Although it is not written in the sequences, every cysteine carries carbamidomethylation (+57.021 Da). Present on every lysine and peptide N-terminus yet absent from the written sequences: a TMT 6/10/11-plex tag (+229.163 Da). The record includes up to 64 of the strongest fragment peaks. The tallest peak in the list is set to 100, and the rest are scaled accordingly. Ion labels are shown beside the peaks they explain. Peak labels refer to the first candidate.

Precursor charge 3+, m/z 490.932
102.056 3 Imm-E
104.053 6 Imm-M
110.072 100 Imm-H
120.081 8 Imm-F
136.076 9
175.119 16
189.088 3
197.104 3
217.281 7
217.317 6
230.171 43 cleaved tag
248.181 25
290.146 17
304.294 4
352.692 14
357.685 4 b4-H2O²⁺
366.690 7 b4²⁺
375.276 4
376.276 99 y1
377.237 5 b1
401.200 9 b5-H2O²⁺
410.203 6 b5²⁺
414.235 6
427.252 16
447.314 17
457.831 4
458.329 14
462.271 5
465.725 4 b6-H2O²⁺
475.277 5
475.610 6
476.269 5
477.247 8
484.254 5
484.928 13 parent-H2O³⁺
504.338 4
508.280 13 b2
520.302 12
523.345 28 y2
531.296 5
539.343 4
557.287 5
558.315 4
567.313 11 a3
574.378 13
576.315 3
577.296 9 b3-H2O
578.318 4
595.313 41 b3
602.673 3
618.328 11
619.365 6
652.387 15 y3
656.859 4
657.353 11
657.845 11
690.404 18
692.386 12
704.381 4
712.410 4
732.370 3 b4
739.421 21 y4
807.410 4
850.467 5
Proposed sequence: FMSHSEFK (99%)
Formula: C62[13C]8H105N13[15N]2O17S
Monoisotopic mass: 1469.7743 Da
Bonds covered: 7 of 7
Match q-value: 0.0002
Source protein: Stalled ribosome sensor GCN1 (Gcn1, F1LRI5)
Species: Rattus norvegicus
Measured neutral mass: 1469.774 Da

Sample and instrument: The sample was sourced from Rattus norvegicus. Sample conditions: material: adenohypophysis; multiplexed conditions: negative control and GnRH (gonadorelin) treated. The proteins had been digested by trypsin. Acquisition details: instrument Q Exactive HF, fragmentation HCD.